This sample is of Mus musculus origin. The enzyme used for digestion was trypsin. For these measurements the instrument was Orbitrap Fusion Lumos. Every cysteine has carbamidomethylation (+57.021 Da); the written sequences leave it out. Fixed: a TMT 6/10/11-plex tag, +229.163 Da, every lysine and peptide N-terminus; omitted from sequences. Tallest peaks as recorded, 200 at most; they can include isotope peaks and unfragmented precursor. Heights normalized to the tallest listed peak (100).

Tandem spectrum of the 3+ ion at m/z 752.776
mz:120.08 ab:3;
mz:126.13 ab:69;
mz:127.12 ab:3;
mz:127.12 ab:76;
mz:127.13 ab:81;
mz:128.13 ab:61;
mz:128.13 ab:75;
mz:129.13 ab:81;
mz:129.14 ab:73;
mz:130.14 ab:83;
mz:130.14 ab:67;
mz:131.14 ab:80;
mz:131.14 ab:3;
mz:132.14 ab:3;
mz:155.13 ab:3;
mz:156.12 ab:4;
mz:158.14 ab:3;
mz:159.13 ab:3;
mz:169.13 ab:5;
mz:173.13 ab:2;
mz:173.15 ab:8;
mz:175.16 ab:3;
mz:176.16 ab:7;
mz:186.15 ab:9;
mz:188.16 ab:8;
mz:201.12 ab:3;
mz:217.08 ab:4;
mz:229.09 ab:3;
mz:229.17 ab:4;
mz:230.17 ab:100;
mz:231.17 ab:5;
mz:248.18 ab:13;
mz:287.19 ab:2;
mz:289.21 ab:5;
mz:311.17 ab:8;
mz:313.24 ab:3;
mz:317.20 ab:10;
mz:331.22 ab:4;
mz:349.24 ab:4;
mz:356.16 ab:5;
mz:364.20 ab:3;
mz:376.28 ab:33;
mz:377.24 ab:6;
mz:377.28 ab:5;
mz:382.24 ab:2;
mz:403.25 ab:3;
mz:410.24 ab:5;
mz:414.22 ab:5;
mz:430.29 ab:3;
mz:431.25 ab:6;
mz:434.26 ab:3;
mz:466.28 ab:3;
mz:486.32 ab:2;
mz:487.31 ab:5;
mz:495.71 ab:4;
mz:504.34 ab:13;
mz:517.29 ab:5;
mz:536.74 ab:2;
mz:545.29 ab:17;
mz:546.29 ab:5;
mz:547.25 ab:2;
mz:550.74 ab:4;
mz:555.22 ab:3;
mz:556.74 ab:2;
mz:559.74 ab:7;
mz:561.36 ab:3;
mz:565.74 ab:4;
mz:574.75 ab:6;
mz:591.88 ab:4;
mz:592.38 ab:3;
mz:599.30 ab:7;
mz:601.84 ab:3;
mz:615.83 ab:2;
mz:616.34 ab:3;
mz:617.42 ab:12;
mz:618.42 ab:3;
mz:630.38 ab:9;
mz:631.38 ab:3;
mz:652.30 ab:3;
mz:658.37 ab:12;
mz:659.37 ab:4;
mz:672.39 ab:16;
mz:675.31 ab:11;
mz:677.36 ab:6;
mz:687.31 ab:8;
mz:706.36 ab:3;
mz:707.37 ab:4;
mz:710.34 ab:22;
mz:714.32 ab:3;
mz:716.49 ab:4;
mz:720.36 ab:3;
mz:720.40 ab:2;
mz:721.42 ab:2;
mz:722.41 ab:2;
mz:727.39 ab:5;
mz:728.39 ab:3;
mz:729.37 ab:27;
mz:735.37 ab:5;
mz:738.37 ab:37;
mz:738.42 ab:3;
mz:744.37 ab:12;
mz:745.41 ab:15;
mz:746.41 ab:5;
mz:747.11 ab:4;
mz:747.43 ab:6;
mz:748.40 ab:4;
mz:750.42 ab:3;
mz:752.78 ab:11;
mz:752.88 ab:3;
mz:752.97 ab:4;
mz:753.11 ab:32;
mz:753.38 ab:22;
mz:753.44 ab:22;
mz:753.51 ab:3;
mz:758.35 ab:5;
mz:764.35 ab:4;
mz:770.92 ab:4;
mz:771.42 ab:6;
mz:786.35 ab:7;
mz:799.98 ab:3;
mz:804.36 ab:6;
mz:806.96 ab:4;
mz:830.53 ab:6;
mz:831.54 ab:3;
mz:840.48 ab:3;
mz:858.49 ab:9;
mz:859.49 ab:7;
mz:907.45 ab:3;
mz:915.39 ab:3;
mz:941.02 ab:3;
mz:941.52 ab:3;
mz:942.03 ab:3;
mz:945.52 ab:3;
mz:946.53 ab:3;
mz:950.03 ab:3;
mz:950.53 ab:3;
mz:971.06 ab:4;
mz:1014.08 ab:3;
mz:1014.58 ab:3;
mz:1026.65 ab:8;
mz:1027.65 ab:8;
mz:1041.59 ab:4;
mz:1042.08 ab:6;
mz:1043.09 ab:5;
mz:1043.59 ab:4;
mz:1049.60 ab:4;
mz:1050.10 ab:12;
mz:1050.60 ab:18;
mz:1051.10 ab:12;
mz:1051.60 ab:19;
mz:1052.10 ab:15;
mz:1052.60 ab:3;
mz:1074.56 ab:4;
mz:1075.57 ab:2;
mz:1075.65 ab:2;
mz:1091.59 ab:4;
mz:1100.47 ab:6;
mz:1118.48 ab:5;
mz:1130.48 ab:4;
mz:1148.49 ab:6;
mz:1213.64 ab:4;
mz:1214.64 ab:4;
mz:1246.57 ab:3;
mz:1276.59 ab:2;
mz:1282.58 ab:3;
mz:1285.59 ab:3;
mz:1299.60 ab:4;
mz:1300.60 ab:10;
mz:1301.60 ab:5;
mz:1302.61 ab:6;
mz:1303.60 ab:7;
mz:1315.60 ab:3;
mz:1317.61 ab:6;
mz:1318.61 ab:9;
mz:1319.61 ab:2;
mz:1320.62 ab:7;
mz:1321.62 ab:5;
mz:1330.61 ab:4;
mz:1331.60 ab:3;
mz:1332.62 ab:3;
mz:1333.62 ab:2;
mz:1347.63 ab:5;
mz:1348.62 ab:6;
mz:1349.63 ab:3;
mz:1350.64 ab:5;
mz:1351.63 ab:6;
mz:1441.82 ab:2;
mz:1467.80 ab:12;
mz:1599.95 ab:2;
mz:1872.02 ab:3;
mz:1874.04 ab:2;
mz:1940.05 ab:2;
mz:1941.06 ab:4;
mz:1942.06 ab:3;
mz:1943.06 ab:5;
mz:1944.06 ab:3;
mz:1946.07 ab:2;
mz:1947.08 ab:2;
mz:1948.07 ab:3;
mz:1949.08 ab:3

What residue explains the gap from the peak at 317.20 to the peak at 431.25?
The separation is 114.05, consistent with asparagine (N) at residue mass 114.04.

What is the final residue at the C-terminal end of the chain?
Residue: lysine (K).

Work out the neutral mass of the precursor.
2255.306 Da, the result of (m/z minus 1.00728) times 3.

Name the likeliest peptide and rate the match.
SNNISISERPVNVLQK
Estimated probability: 0.99

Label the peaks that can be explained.
376.28 y1, 504.34 y2, 617.42 y3, 716.49 y4, 830.53 y5, 1026.65 y7, 591.88 y8²⁺, 799.98 y12²⁺, 317.20 b1, 431.25 b2, 545.29 b3, 658.37 b4, 745.41 b5, 858.49 b6, 945.52 b7, 1074.56 b8, 615.83 b9²⁺, 770.92 b12²⁺, 941.02 b15²⁺, 486.32 y2-H2O, 487.31 y2-NH3, 414.22 b2-NH3, 727.39 b5-H2O, 840.48 b6-H2O, 1213.64 b9-NH3, 289.21 a1, 403.25 a2, 517.29 a3, 630.38 a4, 747.11 precursor-NH3³⁺, 752.78 precursor³⁺, 311.17 int. PVN, 410.24 int. PVNV, 230.17 whole tag, 126.13 reporter, 127.12 reporter, 127.12 reporter, 127.13 reporter, 128.13 reporter, 128.13 reporter, 129.13 reporter, 129.14 reporter, 130.14 reporter, 130.14 reporter, 131.14 reporter, 131.14 reporter, 132.14 reporter M+1, 231.17 whole tag M+1, 377.28 y1 M+1, 546.29 b3 M+1, 592.38 y8²⁺ M+1, 616.34 b9²⁺ M+1, 618.42 y3 M+1, 631.38 a4 M+1, 659.37 b4 M+1, 728.39 b5-H2O M+1, 746.41 b5 M+1, 747.43 precursor-NH3³⁺ M+1, 771.42 b12²⁺ M+1, 831.54 y5 M+1, 859.49 b6 M+1, 941.52 b15²⁺ M+1, 942.03 b15²⁺ M+2, 1027.65 y7 M+1, 1075.57 b8 M+1, 1214.64 b9-NH3 M+1

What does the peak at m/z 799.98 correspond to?
m/z 799.98, ion y12²⁺, the last 12 residues (SISERPVNVLQK), charge 2+.